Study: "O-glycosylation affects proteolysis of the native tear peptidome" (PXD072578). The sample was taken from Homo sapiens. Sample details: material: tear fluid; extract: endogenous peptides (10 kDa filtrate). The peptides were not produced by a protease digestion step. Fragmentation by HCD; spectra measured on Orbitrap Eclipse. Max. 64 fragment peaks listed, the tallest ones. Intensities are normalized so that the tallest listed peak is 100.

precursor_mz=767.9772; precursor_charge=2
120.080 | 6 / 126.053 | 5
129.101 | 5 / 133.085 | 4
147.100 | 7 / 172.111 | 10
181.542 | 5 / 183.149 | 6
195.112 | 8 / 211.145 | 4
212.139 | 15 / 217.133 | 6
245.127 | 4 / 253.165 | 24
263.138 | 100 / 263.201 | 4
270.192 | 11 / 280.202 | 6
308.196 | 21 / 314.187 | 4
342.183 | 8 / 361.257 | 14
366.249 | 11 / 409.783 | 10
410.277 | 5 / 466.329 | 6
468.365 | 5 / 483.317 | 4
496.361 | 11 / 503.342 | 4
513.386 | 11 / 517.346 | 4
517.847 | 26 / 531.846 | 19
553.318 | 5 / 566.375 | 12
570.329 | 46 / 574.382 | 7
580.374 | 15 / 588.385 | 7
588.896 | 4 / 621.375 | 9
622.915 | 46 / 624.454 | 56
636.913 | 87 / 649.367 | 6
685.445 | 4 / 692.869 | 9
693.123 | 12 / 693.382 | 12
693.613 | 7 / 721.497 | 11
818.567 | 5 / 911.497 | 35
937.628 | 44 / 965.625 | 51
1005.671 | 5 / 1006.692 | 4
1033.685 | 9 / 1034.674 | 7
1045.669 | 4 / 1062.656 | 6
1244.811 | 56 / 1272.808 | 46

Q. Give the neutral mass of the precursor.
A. Using (m/z − 1.00728) × 2, the mass is 1533.940 Da.

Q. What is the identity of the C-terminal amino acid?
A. That is phenylalanine (F).

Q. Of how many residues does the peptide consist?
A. 13 residues.

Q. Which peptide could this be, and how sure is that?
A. IRILKPPFPPIPF
Confidence: high, 99%

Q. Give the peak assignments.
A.
y2+	263.14
y5+	570.33
y8+	911.50
b2+	270.19
b4+	496.36
b5+	624.45
b6+	721.50
b6++	361.26
b7+	818.57
b7++	409.78
b8+	965.63
b8++	483.32
b9++	531.85
b10++	580.37
b11+	1272.81
b11++	636.91
b12++	685.45
y2-H2O+	245.13
b2-NH3+	253.17
b3-NH3+	366.25
b9-NH3+	1045.67
a4+	468.37
a8+	937.63
internal-PI-CO	183.15
internal-PP	195.11
internal-PI	211.15
internal-PPI	308.20
internal-PPF	342.18
internal-PPFPPI	649.37
immonium F	120.08

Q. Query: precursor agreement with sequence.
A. Calculated m/z: 767.9790; error: -2.4 ppm.

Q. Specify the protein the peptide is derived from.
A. Opiorphin prepropeptide (OPRPN, Q99935), residues 117 to 129.

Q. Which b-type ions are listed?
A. b2, b4, b5, b6, b7, b8, b9, b10, b11 and b12.

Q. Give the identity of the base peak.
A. Peak m/z 263.138 -> y2+: the last 2 residues (PF), charge 1+.